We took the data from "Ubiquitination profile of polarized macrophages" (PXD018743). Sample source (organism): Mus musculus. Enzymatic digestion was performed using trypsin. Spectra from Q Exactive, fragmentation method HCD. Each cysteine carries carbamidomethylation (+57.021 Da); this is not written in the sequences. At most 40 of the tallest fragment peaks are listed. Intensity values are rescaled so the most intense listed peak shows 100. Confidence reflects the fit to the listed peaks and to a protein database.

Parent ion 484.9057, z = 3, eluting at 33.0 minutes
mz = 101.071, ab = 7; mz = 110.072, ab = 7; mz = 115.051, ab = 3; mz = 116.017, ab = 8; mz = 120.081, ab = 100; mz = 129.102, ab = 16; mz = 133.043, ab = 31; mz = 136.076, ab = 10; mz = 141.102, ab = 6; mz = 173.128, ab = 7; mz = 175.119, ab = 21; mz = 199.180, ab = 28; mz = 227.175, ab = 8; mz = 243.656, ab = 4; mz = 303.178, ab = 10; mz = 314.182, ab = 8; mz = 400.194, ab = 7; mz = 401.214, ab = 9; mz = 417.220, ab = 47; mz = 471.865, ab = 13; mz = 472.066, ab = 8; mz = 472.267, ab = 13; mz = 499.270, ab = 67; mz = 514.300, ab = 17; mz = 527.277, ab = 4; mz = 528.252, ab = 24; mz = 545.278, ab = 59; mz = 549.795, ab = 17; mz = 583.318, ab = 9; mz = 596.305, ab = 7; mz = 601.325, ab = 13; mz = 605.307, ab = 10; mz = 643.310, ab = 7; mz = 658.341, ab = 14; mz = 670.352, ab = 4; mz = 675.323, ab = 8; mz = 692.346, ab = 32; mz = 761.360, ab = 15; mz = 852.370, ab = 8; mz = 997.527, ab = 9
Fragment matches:
- y1, 175.12
- y2, 303.18
- y3, 417.22
- y4, 545.28
- y5, 692.35
- y6, 852.37
- b2, 314.18
- b3, 401.21
- b4, 514.30
- b5, 601.33
- b6, 761.36
- y3-NH3, 400.19
- y4-NH3, 528.25
- y5-NH3, 675.32
- b5-H2O, 583.32
- imm(Q), 101.07
- imm(F), 120.08
- imm(C(cam)), 133.04
Peptide candidates:
  K(gg)ASLSCFQNQR | 99%
Modifications: a diglycine remnant of ubiquitin on K1
Formula: C59H97N21O20S
Theoretical neutral mass: 1451.6939 Da
Precursor mass error: +0.9 ppm
Intensity explained: 61%
Backbone bonds with an ion: 9 of 10
Source protein: SWI/SNF-related matrix-associated actin-dependent regulator of chromatin subfamily A containing DEAD/H box 1 (Smarcad1, Q04692)
Residues: 77-87
Protein's organism: Mus musculus